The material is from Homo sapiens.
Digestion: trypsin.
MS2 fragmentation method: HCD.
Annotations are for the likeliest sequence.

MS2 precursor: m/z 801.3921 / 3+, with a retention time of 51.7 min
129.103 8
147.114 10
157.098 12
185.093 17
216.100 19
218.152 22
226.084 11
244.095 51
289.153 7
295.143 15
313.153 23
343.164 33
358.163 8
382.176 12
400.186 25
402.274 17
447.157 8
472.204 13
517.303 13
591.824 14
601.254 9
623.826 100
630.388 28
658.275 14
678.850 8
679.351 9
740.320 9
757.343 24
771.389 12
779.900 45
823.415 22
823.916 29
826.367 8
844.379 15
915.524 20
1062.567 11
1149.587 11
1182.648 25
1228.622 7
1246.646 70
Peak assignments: [(147.114, "y1"), (218.152, "y2"), (402.274, "y4"), (517.303, "y5"), (630.388, "y6"), (915.524, "y9"), (1062.567, "y10"), (1149.587, "y11"), (1246.646, "y12"), (623.826, "y12(2+)"), (779.900, "y15(2+)"), (823.415, "y16(2+)"), (244.095, "b2"), (343.164, "b3"), (472.204, "b4"), (601.254, "b5"), (658.275, "b6"), (757.343, "b7"), (844.379, "b8"), (129.103, "y1-H2O"), (1182.648, "y12-CH4SO"), (591.824, "y12-CH4SO(2+)"), (678.850, "y13-H2O(2+)"), (771.389, "y15-NH3(2+)"), (226.084, "b2-H2O"), (740.320, "b7-NH3"), (826.367, "b8-H2O"), (216.100, "a2"), (157.098, "int GV"), (185.093, "int SP"), (295.143, "int PSQ-H2O"), (313.153, "int PSQ"), (358.163, "int EVE"), (400.186, "int SPSQ"), (447.157, "int PSM(ox)D"), (679.351, "y13-H2O(2+) M+1"), (823.916, "y16(2+) M+1")]
Candidates:
1) NEVEEGVSPSQPSM(ox)DGILDAIAK - confident, 99%
PTMs: oxidation on M14; Calculated mass: 2401.1319 Da; Share of listed intensity explained: 97%; Bonds covered: 16 of 22; Protein: Exocyst complex component 3 (EXOC3, O60645); Species: Homo sapiens; Observed mass: 2401.154 Da; Order not fixed by the main ion series: N1-E2, P9-Q11, D15-I17, A20-I21